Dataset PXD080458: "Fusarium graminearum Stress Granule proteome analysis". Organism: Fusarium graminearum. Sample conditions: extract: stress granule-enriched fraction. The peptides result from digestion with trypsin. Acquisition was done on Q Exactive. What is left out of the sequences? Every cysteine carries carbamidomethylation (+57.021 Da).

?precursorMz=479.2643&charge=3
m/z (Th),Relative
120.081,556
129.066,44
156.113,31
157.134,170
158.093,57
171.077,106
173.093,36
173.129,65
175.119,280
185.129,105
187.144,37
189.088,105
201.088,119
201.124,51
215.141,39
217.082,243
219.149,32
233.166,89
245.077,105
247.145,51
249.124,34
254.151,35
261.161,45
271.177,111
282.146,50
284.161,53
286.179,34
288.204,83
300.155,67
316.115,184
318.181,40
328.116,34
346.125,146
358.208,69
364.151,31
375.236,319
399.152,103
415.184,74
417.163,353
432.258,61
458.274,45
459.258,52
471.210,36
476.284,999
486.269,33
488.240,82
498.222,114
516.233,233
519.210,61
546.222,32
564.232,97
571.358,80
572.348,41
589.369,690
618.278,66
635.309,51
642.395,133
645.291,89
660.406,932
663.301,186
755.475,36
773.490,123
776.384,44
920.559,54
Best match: TDEAVFIALTSLR
ID confidence: 99%
Close rivals: none
Modifications: none | Explained intensity: 91% | Bonds covered: 11 of 12 | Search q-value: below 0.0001 | Organism: Gibberella zeae | Neutral mass: 1434.771 Da | Residues whose order the peaks leave open: T1-D2
Annotation:
- 175.119: y1
- 288.204: y2
- 375.236: y3
- 476.284: y4
- 589.369: y5
- 660.406: y6
- 773.490: y7
- 920.559: y8
- 217.082: b2
- 346.125: b3
- 417.163: b4
- 516.233: b5
- 663.301: b6
- 776.384: b7
- 158.093: y1-17
- 271.177: y2-17
- 358.208: y3-17
- 458.274: y4-18
- 459.258: y4-17
- 571.358: y5-18
- 286.179: y5-18(2+)
- 642.395: y6-18
- 755.475: y7-18
- 328.116: b3-18
- 399.152: b4-18
- 498.222: b5-18
- 645.291: b6-18
- 189.088: a2
- 488.240: a5
- 635.309: a6
- 157.134: int IA-28
- 173.093: int EA-28
- 173.129: int SL-28
- 185.129: int IA
- 187.144: int LT-28
- 201.088: int EA
- 201.124: int SL
- 215.141: int LT
- 219.149: int VF-28
- 233.166: int FI-28
- 245.077: int DE
- 247.145: int VF
- 261.161: int FI
- 282.146: int EAV-18
- 300.155: int EAV
- 316.115: int DEA
- 318.181: int AVF
- 415.184: int DEAV
- 120.081: Imm-F